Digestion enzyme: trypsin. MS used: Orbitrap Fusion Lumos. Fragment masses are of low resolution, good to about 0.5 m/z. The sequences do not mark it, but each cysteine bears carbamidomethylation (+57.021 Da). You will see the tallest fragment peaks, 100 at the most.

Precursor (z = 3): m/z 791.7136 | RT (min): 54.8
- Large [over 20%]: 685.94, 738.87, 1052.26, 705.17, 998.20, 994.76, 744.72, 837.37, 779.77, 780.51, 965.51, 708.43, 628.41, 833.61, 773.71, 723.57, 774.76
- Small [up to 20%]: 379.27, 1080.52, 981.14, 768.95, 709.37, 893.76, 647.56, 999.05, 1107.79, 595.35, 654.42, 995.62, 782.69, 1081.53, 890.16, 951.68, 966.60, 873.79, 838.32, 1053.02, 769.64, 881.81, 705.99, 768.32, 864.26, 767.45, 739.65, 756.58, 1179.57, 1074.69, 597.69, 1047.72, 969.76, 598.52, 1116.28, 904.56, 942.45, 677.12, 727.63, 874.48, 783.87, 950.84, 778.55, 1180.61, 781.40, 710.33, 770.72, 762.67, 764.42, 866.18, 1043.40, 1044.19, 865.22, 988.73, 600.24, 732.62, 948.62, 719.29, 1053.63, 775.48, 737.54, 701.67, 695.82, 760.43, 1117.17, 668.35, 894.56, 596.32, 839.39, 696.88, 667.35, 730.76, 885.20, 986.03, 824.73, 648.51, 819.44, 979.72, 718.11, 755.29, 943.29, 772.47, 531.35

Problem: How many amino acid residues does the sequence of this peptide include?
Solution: 21 residues long.

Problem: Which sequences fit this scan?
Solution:
1) AAQDSDLVKHEVDQELTDGFR: 99%

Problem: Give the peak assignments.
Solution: y18++ at 1052.26, b13++ at 705.17, b18++ at 998.20, y17++ at 994.76, y19+++ at 744.72, y7 at 837.37, y8 at 965.51, y6 at 708.43, b15++ at 833.61, y12++ at 723.57, y3 at 379.27, y9 at 1080.52, b14++ at 768.95, y15++ at 893.76, b12++ at 647.56, y5 at 595.35, y9 isotope at 1081.53, b16++ at 890.16, y8 isotope at 966.60, y7 isotope at 838.32, y10 at 1179.57, y19++ at 1116.28, y10 isotope at 1180.61, y5 isotope at 596.32, y7-H2O at 819.44, a8 at 772.47

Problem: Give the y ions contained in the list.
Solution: y3, y5, y6, y7, y8, y9, y10, y12, y15, y17, y18 and y19.

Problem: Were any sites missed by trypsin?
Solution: 1, located after K9.

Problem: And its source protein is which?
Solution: Torsin-1A-interacting protein 1 (Tor1aip1, Q5PQX1), residues 450 to 470.